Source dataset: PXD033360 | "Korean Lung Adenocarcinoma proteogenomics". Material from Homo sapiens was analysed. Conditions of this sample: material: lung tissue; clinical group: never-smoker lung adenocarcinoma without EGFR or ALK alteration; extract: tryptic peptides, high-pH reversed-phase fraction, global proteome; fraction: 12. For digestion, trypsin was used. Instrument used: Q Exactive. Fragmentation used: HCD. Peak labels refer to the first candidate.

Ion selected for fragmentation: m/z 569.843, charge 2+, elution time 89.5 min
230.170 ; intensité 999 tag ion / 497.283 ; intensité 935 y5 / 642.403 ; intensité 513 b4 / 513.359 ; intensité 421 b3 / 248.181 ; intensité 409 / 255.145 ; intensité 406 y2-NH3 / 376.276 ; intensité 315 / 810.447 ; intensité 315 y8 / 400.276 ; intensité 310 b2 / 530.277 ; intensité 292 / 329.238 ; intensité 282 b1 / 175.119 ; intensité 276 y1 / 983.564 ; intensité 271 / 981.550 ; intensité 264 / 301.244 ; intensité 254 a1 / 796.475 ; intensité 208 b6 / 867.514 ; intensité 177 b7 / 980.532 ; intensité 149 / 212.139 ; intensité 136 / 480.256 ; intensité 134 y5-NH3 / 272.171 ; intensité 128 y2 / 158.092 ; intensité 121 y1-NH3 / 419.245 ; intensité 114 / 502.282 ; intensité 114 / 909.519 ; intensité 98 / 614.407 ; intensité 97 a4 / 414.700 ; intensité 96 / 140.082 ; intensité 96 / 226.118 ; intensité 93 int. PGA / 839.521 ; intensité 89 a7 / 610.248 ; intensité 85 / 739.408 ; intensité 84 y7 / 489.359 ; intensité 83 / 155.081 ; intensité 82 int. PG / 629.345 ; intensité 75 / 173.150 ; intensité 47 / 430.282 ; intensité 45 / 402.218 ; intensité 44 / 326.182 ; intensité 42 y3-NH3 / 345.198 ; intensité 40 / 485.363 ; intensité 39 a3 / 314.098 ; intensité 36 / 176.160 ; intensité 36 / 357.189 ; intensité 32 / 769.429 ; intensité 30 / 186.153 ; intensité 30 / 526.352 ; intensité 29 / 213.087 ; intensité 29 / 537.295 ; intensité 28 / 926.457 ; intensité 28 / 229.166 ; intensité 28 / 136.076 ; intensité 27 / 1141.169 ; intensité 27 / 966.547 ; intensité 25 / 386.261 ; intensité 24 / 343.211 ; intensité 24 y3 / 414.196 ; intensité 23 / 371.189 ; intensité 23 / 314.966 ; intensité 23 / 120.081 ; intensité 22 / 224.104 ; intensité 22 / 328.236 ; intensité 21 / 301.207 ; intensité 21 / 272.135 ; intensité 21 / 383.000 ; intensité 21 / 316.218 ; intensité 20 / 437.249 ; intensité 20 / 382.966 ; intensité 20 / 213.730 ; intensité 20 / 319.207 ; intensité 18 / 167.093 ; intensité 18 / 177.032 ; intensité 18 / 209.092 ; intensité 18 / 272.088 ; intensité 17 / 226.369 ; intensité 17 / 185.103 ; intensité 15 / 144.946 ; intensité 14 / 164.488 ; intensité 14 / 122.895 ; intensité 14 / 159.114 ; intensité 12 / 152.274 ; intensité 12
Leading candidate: (tmt)-VAIEPGAPR
Reliability: 99%
Modifications: a TMT 6/10/11-plex tag on the N-terminus | Share of listed intensity explained: 62% | Cleavages seen: 7 of 8 | Protein: Sorbitol dehydrogenase (SORD, Q00796) | Protein's organism: Homo sapiens